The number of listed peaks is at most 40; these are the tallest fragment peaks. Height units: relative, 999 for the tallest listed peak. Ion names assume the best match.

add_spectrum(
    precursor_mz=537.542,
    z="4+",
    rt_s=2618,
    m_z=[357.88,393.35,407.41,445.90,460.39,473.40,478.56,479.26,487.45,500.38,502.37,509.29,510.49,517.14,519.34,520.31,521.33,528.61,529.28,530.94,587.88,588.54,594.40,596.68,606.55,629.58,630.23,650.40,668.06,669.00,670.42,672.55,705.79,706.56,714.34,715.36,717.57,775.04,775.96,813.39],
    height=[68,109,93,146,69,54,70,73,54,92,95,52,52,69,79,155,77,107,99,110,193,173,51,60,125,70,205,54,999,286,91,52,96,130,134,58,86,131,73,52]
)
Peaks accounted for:
530.94 → y9^2
587.88 → y10^2
668.06 → y11^2
445.90 → y11^3
717.57 → y12^2
775.04 → y13^2
714.34 → b6
357.88 → b6^2
813.39 → b7
407.41 → b7^2
705.79 → b12^2
519.34 → y4-H2O
520.31 → y4-NH3
715.36 → b6 isotope
Candidates:
#1 LKEVEDVC(cam)NPIIAEVYKK (probable)
Elemental formula: C96H159N23O30S
Calculated monoisotopic mass: 2146.1344 Da
Bond coverage: 6 of 17
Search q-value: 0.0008
Neutral mass: 2146.139 Da
Residues the ladder does not order: L1-E5, P10-I12, A13-K18

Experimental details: Derived from Chlamydomonas reinhardtii. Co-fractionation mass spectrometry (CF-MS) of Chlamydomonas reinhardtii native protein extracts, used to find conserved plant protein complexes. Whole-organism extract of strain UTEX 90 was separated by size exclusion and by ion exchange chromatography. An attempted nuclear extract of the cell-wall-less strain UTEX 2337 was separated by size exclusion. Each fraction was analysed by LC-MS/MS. The sample: run type: fraction series; material: whole cells; fraction: 50. The sample was digested using trypsin. The fragmentation method was CID. Fragment m/z values are accurate only to about 0.5.